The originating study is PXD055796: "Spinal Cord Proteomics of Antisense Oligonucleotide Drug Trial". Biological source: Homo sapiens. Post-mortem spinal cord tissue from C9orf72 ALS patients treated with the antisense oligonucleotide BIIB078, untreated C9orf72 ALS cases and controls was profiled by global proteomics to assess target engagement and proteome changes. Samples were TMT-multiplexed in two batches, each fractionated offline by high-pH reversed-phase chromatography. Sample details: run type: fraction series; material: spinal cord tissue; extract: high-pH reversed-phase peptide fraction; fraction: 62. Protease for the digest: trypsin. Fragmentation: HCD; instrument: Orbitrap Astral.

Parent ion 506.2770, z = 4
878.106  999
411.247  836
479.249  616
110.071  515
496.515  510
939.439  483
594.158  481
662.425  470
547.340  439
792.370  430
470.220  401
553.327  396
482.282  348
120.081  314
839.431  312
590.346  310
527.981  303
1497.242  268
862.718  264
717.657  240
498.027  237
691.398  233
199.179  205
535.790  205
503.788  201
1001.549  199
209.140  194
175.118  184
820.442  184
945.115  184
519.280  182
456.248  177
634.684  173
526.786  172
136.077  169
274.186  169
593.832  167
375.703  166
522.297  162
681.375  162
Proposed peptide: no reliable match
Neutral mass: 2021.079 Da